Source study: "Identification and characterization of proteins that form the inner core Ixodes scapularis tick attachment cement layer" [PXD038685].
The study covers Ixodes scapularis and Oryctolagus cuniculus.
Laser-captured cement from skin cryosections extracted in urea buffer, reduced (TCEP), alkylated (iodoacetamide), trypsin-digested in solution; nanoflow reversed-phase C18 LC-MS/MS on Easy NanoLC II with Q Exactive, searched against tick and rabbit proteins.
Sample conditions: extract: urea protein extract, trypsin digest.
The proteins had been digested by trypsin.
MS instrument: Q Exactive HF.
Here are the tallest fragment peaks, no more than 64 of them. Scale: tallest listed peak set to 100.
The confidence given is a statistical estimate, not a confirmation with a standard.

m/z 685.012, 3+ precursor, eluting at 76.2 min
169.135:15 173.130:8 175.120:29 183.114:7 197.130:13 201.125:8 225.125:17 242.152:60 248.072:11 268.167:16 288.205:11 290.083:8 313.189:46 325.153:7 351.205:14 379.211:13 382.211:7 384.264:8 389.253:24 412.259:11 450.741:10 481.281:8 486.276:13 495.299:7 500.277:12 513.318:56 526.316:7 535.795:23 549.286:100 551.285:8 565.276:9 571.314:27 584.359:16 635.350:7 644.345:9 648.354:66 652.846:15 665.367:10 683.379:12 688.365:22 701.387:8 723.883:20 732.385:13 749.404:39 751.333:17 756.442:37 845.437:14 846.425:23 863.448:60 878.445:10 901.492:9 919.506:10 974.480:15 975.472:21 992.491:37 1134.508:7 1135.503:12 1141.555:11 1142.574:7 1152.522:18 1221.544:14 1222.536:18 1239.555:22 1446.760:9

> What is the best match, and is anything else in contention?
1. LQAVTTSLSC[Carbamidomethyl]ENTVC[Carbamidomethyl]TLR, probability 99%

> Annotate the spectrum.
ion	m/z
internal VT-CO	173.130
y1	175.120
internal VT-H2O	183.114
internal VT	201.125
b2-NH3	225.125
b2	242.152
internal SC[Carbamidomethyl]	248.072
y2	288.205
internal C[Carbamidomethyl]E	290.083
b3	313.189
a4	384.264
y3	389.253
b4	412.259
b5-H2O	495.299
y4	549.286
y5	648.354
b7-H2O	683.379
b7	701.387
y6	749.404
y7-H2O	845.437
y7-NH3	846.425
y7	863.448
y8-H2O	974.480
y8-NH3	975.472
y8	992.491
y9-H2O	1134.508
y9-NH3	1135.503
y9	1152.522
y10-H2O	1221.544
y10-NH3	1222.536
y10	1239.555